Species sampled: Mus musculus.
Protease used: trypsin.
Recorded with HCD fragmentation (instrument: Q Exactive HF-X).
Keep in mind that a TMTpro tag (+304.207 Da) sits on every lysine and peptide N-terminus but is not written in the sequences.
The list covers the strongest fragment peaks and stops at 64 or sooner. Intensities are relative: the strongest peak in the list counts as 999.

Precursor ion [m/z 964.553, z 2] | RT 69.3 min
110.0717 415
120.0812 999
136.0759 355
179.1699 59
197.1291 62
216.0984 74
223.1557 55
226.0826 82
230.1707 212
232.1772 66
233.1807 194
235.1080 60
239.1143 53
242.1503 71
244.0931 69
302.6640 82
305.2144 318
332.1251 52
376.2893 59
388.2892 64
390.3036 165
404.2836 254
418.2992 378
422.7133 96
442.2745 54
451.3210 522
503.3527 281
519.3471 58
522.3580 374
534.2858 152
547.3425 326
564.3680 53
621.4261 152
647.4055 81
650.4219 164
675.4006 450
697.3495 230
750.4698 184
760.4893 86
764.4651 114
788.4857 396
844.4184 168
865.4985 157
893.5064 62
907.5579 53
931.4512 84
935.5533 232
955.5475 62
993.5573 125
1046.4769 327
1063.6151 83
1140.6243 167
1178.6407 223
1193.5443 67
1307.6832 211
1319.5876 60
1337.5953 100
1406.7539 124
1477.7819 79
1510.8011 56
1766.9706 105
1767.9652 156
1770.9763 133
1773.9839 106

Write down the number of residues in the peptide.
It has 11 residues.

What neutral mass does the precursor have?
1927.091 Da, obtained as 2 × (m/z − 1.00728).

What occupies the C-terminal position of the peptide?
Lysine, symbol K.

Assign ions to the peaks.
  451.32 y1 +K
  522.36 y2 +A
  621.43 y3 +V
  750.47 y4 +E
  865.50 y5 +D
  993.56 y6 +Q
  1140.62 y7 +F
  1510.80 y10 +EQL
  418.30 b1 +L
  547.34 b2 +E
  675.40 b3 +Q
  788.49 b4 +L
  935.55 b5 +F
  1063.62 b6 +Q
  1178.64 b7 +D
  1307.68 b8 +E
  1406.75 b9 +V
  1477.78 b10 +A
  390.30 a1
  519.35 a2
  647.41 a3
  760.49 a4
  907.56 a5
  955.55 precursor-H2O++
  216.10 int(QD-CO)
  242.15 int(QL)
  244.09 int(QD)
  120.08 F immonium
  305.21 cleaved tag

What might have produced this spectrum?
#1 LEQLFQDEVAK (99%)

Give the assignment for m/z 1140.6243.
What appears at m/z 1140.6243 is y7, namely the last 7 residues (FQDEVAK), charge 1+.

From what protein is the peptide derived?
Plectin (Plec, Q9QXS1), residues 2661 to 2671.